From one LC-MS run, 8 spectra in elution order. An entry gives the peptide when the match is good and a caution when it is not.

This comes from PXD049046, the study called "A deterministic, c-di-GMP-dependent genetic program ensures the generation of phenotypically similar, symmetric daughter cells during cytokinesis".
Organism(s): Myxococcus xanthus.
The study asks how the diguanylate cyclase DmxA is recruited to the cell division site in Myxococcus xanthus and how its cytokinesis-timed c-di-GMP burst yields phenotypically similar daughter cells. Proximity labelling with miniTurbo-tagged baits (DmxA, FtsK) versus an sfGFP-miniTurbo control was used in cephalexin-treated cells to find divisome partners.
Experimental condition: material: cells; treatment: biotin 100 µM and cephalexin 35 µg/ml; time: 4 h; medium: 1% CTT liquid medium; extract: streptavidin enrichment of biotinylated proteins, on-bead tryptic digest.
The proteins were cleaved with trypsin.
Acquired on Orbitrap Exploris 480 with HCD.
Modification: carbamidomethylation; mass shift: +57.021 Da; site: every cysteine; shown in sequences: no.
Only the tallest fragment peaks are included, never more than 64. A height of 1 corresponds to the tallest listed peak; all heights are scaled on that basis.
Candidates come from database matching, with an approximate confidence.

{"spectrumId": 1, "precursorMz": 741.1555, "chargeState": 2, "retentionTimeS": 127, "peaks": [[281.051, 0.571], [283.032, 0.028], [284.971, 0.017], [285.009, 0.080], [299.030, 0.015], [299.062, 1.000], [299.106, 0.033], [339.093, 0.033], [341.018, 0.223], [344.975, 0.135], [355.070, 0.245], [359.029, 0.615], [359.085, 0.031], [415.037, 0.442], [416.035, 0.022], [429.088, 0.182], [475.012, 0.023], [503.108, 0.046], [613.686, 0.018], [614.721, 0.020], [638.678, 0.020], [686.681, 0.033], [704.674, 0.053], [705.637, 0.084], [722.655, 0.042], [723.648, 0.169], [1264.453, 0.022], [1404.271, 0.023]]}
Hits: none found

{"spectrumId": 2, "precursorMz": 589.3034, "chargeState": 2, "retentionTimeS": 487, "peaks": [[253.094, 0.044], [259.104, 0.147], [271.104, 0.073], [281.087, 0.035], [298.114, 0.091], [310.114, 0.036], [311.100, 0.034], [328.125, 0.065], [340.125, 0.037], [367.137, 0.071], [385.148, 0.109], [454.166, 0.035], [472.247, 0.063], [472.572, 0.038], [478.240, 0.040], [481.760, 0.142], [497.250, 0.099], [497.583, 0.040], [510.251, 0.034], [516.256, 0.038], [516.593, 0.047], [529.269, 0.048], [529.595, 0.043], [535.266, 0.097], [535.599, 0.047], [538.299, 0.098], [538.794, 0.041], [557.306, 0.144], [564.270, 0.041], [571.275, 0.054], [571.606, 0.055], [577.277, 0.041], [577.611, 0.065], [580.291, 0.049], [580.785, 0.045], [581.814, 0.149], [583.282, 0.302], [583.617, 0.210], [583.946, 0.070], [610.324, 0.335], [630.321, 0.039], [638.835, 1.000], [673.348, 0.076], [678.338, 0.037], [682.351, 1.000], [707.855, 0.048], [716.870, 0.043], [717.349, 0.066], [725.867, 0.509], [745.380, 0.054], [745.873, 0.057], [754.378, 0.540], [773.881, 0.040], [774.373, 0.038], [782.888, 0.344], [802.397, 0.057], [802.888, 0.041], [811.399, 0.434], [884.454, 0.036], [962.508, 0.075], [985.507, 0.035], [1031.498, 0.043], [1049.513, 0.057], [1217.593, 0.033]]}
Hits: no peptide assigned

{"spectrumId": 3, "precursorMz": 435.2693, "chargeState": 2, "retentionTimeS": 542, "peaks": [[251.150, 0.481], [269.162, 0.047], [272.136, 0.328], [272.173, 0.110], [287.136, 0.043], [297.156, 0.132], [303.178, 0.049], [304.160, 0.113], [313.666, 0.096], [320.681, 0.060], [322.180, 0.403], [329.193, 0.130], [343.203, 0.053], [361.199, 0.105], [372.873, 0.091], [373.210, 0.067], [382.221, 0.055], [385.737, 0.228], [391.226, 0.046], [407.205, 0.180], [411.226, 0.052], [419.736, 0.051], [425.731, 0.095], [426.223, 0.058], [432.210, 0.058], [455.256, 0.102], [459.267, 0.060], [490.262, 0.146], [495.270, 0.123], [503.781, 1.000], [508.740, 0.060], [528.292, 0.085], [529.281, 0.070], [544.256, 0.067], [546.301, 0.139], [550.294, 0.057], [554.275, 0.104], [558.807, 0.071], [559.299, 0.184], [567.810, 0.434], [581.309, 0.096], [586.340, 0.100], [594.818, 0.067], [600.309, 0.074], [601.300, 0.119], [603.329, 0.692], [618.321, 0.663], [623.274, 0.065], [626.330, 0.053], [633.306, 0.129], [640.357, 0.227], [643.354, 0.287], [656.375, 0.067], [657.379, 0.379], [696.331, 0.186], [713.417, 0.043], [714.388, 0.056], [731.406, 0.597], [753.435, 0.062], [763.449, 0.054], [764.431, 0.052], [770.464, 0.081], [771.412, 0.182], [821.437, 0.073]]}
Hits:
1) VLATGRPR (60%)
Interpreted peaks:
mz,ion
272.173,y2
320.681,y6-NH3^2
329.193,y6^2
385.737,y7^2
586.340,y5
640.357,y6-NH3
657.379,y6
753.435,y7-NH3
770.464,y7
Apparently also in the isolation window: VGAPSGVQR, charge 2, m/z 435.74; its peaks: y2 303.178, y4 459.267, y5 546.301, y6 643.354, y7 714.388, y8 771.412

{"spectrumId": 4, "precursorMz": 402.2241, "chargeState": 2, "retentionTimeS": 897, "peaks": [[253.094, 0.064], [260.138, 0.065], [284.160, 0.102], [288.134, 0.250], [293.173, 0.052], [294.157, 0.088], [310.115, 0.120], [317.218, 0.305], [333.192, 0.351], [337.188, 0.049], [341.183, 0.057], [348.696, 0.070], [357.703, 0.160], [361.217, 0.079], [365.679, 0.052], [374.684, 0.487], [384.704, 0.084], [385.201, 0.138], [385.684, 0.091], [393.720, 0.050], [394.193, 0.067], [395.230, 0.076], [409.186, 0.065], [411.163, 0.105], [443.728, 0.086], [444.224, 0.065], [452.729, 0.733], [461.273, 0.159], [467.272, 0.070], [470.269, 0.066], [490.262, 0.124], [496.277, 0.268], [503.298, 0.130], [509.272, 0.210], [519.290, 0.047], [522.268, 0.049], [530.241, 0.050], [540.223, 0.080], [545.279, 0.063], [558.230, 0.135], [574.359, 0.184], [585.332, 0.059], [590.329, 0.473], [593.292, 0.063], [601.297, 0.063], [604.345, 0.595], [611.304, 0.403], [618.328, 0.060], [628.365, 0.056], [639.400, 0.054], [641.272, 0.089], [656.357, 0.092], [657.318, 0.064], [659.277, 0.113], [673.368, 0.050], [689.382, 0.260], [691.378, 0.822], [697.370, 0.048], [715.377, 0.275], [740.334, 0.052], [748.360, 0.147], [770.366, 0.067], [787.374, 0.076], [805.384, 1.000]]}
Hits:
1) AQTWIGK (25%)
2) AQTWLGK (25%)
I/L variants: identical fragment masses.
Interpreted peaks (best match):
mz,ion
294.157,y5-NH3^2
317.218,y3
357.703,y6-H2O^2
503.298,y4
604.345,y5
715.377,y6-NH3
Apparently also in the isolation window: STLVGHDTFTK, charge 3, m/z 402.54; its peaks: y3 395.230, y4 496.277, y5 611.304, y6 748.360, y7 805.384

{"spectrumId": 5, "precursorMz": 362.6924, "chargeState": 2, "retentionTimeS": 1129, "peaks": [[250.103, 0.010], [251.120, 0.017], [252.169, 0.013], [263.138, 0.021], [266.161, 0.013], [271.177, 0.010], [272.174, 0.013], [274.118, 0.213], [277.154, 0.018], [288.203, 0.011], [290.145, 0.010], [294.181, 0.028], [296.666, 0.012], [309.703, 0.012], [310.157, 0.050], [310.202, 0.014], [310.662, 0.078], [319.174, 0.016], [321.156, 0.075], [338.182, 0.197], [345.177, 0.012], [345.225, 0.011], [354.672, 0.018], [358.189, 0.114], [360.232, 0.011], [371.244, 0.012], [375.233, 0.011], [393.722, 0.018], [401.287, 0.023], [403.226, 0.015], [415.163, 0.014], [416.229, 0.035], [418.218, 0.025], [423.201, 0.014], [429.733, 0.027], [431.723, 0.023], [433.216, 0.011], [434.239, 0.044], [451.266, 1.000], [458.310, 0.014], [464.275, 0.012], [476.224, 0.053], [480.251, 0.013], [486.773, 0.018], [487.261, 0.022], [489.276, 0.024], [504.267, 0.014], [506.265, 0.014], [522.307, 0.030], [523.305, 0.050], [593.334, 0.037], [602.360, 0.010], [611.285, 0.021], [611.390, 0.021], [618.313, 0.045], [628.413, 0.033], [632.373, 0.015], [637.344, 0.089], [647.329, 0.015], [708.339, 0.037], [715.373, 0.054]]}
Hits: unassigned

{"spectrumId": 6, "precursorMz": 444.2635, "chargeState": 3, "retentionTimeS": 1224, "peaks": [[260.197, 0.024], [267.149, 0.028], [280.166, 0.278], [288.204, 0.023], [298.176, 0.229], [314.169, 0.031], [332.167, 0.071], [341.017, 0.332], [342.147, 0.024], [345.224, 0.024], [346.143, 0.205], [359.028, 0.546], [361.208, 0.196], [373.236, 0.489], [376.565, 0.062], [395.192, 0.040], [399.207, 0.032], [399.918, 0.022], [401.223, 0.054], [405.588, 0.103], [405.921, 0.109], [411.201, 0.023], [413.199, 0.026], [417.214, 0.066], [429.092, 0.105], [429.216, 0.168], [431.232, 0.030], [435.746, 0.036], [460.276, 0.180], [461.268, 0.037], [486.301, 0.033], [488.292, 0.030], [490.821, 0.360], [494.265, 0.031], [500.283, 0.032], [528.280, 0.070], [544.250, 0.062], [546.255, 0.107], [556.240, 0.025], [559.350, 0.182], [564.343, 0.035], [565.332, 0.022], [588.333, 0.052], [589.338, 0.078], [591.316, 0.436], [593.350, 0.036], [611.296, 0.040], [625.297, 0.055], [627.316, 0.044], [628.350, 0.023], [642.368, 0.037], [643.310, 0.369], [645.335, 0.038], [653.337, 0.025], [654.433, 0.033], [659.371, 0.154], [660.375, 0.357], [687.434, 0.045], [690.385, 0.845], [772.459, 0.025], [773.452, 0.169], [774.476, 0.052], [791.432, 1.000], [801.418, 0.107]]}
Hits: unidentified

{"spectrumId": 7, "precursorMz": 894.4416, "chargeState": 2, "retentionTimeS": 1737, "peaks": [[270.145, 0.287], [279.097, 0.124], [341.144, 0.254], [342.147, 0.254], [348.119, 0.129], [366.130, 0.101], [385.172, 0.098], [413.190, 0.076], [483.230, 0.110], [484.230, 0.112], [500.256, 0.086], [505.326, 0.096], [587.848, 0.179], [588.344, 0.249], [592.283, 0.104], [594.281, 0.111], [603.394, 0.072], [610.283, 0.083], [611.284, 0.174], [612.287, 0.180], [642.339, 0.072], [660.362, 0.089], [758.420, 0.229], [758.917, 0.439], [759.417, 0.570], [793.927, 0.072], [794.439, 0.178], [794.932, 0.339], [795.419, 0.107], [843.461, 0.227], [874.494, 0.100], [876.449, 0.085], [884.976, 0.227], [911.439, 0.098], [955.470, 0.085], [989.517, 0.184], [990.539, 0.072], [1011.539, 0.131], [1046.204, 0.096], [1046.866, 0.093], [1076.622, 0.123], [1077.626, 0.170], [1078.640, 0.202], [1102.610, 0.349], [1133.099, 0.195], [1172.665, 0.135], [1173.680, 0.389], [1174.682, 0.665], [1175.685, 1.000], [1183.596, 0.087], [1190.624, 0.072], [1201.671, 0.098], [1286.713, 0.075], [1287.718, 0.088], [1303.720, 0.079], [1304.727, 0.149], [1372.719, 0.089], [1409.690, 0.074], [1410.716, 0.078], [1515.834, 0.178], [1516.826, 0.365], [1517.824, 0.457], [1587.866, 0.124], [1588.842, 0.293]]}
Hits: not identified

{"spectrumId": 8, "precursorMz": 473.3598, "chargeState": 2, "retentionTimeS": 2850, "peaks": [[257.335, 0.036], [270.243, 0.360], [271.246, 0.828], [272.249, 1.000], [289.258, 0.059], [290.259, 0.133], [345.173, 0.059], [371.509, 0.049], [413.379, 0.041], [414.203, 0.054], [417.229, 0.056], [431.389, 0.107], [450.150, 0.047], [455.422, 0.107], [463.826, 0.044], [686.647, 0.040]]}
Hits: unassigned